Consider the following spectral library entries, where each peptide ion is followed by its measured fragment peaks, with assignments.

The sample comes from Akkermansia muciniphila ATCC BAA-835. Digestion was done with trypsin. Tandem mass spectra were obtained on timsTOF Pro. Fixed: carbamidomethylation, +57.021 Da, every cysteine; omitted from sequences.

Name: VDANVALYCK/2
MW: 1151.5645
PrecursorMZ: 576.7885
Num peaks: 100
215.106 11 b2+
250.161 2
272.106 1
284.197 2 internal VAL
285.153 2 internal ANV
285.276 2
286.140 3 b3+
289.136 2
290.114 1 y2-NH3+
301.115 10 internal DAN
307.145 12 y2+
311.168 1
313.158 1
327.132 2
329.147 1
337.148 4
339.168 3
340.185 1
341.127 2
349.196 1
355.162 5
357.145 1
357.199 1
365.133 1
365.215 1
372.187 3 a4+
382.176 5 b4-H2O+
383.152 2 b4-NH3+
384.158 4
395.195 1
398.237 3 internal NVAL
400.179 20 b4+
417.193 1
417.215 2
428.268 1
434.722 1
436.216 2
437.185 2 internal LYC
441.773 1
448.221 1
452.175 1
452.252 2
454.209 1
454.226 7
456.241 2
461.224 2 y8-NH3++
464.216 1
470.208 30 y3+
470.237 2
471.257 5 a5+
472.207 2
482.194 1
482.227 2 b5-NH3+
496.199 1
499.249 9 b5+
508.222 2 internal ALYC
518.224 1
521.271 1
526.263 1
536.253 2
553.263 4 b6-NH3+
559.228 1
561.303 3
566.279 3
567.828 1
568.756 1
574.812 2
583.289 27 y4+
615.313 1
619.285 2
632.338 2
639.346 1
654.324 100 y5+
664.396 1
665.338 3
724.407 2
732.321 1
747.364 3
753.394 30 y6+
761.324 2
763.369 2
764.388 2
776.431 1
792.377 2
845.409 2
867.435 21 y7+
867.480 1
868.454 2
869.447 5
878.409 2
921.452 2 y8-NH3+
932.446 1
938.431 2
938.469 19 y8+
1036.476 2 y9-NH3+
1039.474 1
1053.497 28 y9+
1053.587 1
1135.538 5
1152.641 6
Chance of being right: 99%